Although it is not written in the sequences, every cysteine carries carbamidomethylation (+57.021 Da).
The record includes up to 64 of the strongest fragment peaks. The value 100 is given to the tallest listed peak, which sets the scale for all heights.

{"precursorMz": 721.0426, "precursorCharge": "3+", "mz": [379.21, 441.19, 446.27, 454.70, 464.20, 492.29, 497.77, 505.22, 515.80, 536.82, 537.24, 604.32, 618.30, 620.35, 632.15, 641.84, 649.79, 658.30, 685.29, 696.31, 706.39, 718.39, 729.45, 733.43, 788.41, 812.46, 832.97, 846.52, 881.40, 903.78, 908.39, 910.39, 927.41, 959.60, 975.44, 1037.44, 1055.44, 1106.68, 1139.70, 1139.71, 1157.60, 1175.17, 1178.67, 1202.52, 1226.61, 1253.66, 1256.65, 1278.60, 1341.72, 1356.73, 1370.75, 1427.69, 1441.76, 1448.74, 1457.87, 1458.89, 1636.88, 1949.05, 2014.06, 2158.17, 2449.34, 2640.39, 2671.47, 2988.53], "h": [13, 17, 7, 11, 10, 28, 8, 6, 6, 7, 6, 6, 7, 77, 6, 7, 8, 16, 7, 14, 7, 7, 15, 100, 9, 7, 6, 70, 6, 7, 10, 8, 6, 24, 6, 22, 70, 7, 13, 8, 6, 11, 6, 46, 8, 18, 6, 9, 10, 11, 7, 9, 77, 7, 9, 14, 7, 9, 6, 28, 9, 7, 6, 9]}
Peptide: HGVM[Oxidation]PSAETEFLLIQIFGR
Confidence in the match: firm
Runners-up: n/a
Elemental formula: C98H153N25O28S
Bond coverage: 9 of 18
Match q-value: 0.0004
Organism: Mus musculus
Precursor neutral mass: 2160.106 Da
Stretches of unproven order: H1-M4, P5-A7, E8-E10, F17-R19
Peak assignments: 379.21 is y3, 441.19 is b4, 454.70 is b9-18^2+, 492.29 is y4, 620.35 is y5, 658.30 is b12^2+, 696.31 is b7, 733.43 is y6, 846.52 is y7, 908.39 is b9-18, 959.60 is y8, 1037.44 is b10-18, 1055.44 is b10, 1106.68 is y9, 1202.52 is b11

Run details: The sample analysed here came from Mus musculus. Recorded for this sample: treatment: proximity-dependent biotinylation of Lima1 interactors; extract: anti-biotin antibody enrichment of biotinylated peptides. Protease: trypsin. The experiment used timsTOF Pro as its mass spectrometer. Fragment peaks have been charge-reduced to 1+ wherever their charge could be determined.